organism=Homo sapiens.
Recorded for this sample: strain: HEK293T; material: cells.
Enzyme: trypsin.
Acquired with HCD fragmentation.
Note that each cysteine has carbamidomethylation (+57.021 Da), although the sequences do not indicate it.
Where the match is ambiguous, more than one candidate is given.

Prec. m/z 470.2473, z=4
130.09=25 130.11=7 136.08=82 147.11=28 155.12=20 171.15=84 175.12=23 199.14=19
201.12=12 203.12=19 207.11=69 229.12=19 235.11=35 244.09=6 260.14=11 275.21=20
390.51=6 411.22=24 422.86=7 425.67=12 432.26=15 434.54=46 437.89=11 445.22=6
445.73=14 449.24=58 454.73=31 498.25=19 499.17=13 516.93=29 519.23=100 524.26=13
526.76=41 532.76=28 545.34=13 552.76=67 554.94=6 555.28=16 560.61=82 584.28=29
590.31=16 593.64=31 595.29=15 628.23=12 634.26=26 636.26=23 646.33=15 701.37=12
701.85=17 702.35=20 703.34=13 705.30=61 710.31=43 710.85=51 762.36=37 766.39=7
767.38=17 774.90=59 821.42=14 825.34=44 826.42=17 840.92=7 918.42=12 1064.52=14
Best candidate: VVMKENISSKGDEGEKK (99%)
Mods: none
Chemical formula: C78H136N22O29S
Monoisotopic mass: 1876.9564 Da
Share of listed intensity explained: 35%
Bond coverage: 12 of 16
Protein match: Cytosolic carboxypeptidase 1 (AGTPBP1, Q9UPW5)
Location: 475-491
Taxon: Homo sapiens
Order taken from the database: G11-D12, E13-E15
Interpreted peaks: 171.15 [a2], 560.61 [y15 3+], 774.90 [y14 2+], 710.85 [y13 2+], 762.36 [y7], 593.64 [y16 3+], 516.93 [y14 3+], 147.11 [y1], 532.76 [y10 2+], 130.09 [y1-NH3], 702.35 [y13-H2O 2+ M+1], 275.21 [y2], 199.14 [b2], 701.85 [y13-H2O 2+], 590.31 [y5], 646.33 [y12 2+], 445.73 [y8 2+], 1064.52 [y10], 701.37 [b6], 766.39 [y14-NH3 2+]